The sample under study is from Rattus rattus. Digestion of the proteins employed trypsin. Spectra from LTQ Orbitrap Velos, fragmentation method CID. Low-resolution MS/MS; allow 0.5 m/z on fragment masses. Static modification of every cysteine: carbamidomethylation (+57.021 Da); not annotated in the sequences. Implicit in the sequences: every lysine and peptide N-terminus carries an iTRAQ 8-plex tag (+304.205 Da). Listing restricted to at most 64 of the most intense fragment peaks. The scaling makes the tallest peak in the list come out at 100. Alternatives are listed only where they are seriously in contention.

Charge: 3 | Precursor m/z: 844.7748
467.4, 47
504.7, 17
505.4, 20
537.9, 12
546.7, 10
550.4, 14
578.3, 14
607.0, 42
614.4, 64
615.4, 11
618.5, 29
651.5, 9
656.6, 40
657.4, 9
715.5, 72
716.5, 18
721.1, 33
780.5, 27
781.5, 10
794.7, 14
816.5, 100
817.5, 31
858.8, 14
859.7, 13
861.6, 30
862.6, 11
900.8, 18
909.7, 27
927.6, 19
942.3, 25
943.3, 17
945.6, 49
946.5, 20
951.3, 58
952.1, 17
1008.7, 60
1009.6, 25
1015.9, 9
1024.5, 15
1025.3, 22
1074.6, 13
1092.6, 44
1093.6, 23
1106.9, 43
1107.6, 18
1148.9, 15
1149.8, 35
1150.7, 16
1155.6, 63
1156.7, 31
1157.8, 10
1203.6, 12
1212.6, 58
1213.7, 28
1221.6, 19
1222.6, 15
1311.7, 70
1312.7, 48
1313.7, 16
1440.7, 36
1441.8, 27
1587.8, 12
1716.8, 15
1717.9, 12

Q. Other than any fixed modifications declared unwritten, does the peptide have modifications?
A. Yes, the peptide bears dioxidation on M15.

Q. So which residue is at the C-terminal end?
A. Lysine (K)

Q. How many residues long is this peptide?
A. The peptide has 16 residues.

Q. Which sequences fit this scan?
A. SLIDQFFGVEFETTM(+31.99)K (90%)

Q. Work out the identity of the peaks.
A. b2 505.4, y6^2 546.7, b8^2 607.0, y2 614.4, y2+i 615.4, b3 618.5, b9^2 656.6, y3 715.5, y3+i 716.5, b10^2 721.1, b11^2 794.7, y4 816.5, y4+i 817.5, b5 861.6, b5+i 862.6, y12^2 or b13-H2O^2 900.8, b13^2 909.7, y5-H2O 927.6, y5 945.6, y5+i 946.5, b14-H2O^2 951.3, b6 1008.7, b6+i 1009.6, y6-H2O 1074.6, y6 1092.6, y6+i 1093.6, b7 1155.6, b7+i 1156.7, y7-H2O 1203.6, b8 1212.6, b8+i 1213.7, y7 1221.6, y7+i 1222.6, b9 1311.7, b9+i 1312.7, b10 1440.7, b10+i 1441.8, b11 1587.8, b12 1716.8, b12+i 1717.9

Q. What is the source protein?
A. Ubiquitin carboxyl-terminal hydrolase (Usp14, Q5U2N2, Rattus norvegicus), residues 241 to 256.

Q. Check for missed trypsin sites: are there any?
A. No, none.